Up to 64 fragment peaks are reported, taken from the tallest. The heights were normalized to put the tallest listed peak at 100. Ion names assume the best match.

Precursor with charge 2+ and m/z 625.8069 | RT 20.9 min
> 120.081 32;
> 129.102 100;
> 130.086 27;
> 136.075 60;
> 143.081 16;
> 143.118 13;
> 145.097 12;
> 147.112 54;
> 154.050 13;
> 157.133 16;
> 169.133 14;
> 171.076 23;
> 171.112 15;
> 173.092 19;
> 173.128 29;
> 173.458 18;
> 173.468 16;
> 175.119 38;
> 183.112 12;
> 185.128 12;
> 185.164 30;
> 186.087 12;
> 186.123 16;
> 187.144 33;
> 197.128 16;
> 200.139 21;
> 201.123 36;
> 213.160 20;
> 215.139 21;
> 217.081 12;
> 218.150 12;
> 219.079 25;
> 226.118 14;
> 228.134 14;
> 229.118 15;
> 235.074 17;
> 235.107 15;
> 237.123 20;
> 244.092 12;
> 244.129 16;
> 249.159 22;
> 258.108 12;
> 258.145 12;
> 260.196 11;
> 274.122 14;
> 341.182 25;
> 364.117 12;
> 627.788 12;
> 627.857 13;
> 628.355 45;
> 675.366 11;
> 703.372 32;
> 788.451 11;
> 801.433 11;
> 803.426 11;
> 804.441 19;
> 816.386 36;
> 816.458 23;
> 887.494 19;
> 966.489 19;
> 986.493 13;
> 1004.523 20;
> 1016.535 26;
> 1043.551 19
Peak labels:
175.119,y1
703.372,y6
816.458,y7
887.494,y8
1016.535,y9
235.074,b2
364.117,b3
171.076,b2-CH4SO
Proposed sequence: SM[+15.9949]EAISEQALR
Assignment confidence: fairly high
Modifications: oxidation on M2
Formula: C50H87N15O20S
Mass error: +1.6 ppm
Bond coverage: 5 of 10

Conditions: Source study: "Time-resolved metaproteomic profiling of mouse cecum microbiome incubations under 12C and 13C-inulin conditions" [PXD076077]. Protease: trypsin. Mass spectrometer: Orbitrap Fusion. Fragmentation method: HCD.